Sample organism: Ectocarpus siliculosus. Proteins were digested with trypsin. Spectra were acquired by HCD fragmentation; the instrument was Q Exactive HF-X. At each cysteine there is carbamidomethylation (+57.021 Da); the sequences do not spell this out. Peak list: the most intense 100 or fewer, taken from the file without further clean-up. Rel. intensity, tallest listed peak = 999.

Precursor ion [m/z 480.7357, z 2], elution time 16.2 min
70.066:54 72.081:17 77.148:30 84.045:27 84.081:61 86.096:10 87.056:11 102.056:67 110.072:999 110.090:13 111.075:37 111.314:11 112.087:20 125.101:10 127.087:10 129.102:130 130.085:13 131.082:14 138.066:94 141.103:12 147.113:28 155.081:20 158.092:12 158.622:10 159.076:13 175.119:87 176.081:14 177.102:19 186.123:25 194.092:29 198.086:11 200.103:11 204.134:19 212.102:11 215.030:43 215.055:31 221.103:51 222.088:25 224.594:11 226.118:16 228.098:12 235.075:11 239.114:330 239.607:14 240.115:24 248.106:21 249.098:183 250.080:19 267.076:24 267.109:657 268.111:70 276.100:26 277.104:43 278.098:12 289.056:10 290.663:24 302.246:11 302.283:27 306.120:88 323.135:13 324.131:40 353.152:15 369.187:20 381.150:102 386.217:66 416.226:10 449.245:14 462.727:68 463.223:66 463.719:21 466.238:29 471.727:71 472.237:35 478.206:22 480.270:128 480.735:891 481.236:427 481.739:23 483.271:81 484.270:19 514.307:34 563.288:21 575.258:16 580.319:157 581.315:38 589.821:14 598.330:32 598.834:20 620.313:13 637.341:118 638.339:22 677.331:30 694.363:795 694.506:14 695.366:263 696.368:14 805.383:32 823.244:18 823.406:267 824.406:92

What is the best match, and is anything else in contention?
HEGGPPPGGR, 0.99

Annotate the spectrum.
175.119  y1
386.217  y4
483.271  y5
580.319  y6
290.663  y6 2+
637.341  y7
694.363  y8
823.406  y9
267.109  b2
324.131  b3
381.150  b4
478.206  b5
239.607  b5 2+
575.258  b6
158.092  y1-NH3
369.187  y4-NH3
466.238  y5-NH3
563.288  y6-NH3
620.313  y7-NH3
677.331  y8-NH3
249.098  b2-H2O
306.120  b3-H2O
239.114  a2
471.727  p-H2O 2+
480.735  p 2+
127.087  int. GP-CO
155.081  int. GP
212.102  int. GGP
70.066  P immonium
84.045  E-H2O immonium
102.056  E immonium
110.072  H immonium
112.087  R-NH3 immonium
111.075  H immonium M+1
240.115  a2 M+1
268.111  b2 M+1
481.236  p 2+ M+1
481.739  p 2+ M+2
484.270  y5 M+1
638.339  y7 M+1
695.366  y8 M+1
696.368  y8 M+2
824.406  y9 M+1

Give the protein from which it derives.
Uncharacterized protein (Esi_0020_0174, D8LI04), residues 32 to 41.

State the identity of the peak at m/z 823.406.
The signal at m/z 823.406 is annotated y9: the last 9 residues (EGGPPPGGR), charge 1+.

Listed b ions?
b2, b3, b4, b5 and b6.

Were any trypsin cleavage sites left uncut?
The peptide contains none.